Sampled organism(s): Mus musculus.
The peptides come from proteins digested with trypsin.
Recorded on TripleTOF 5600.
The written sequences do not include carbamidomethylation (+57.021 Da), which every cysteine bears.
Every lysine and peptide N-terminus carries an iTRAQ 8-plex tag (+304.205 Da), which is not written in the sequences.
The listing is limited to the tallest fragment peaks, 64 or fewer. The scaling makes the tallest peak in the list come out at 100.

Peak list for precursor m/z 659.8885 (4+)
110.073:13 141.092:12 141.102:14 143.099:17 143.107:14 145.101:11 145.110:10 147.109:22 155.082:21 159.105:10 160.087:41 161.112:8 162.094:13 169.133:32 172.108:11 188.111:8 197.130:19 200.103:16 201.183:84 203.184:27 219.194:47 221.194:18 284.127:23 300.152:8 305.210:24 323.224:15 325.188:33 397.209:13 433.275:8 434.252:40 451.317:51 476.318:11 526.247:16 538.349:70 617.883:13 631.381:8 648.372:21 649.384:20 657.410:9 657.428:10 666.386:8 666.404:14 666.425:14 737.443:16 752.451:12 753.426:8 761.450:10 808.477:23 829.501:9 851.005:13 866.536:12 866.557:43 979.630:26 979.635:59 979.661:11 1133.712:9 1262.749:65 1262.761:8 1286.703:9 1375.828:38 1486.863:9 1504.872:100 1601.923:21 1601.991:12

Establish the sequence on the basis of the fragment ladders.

The 4+ precursor at m/z 659.8885 corresponds to a neutral mass of 2635.525 Da.

In the y series, reading runs from the C-terminus and begins at water plus a proton (19.018):
y1 451.317: +432.299 = K(+304.21)
y2 538.349: +87.032 = S
y3 666.404: +128.055 = Q
y4 737.443: +71.039 = A
y5 808.477: +71.034 = A
Delta (MH+ - last y): 1828.06 = an unread stretch

b series, N-terminal residue first, counted from a proton (1.007):
b1 434.252: +433.245 = E with the terminal +304.21
b2 866.557: +432.305 = K(+304.21)
b3 979.635: +113.078 = L/I
b5 1133.712: +154.077 = a mass that would fit G + P
b6 1262.761: +129.049 = E
b7 1375.828: +113.067 = L/I
b8 1504.872: +129.044 = E
b9 1601.923: +97.051 = P

Given the precursor mass, the b ion at 1601.923 and the y ion at 808.477 break bonds that are 227.14 apart: a mass that would fit A + R, or L/I + N, or Q + V

Partial sequence: EKL<154.077>ELEP<227.14>AAQSK. L stands for leucine or isoleucine, which have the same mass.

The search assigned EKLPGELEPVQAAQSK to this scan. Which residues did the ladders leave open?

Gap 154.077 -> PG (154.074)
Gap 227.14 -> VQ (227.127)
The whole peptide comes to 2635.531 Da, against 2635.525 measured.

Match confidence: 99%
Identified fragments: [(300.152, "int GEL"), (305.210, "intact tag"), (325.188, "int PVQ"), (397.209, "int LPGE"), (434.252, "b1"), (451.317, "y1"), (526.247, "int PGELE"), (538.349, "y2"), (649.384, "y3-NH3"), (666.404, "y3"), (737.443, "y4"), (808.477, "y5"), (851.005, "b10^2+"), (866.557, "b2"), (979.635, "b3"), (1133.712, "b5"), (1262.761, "b6"), (1375.828, "b7"), (1486.863, "b8-H2O"), (1504.872, "b8"), (1601.923, "b9")]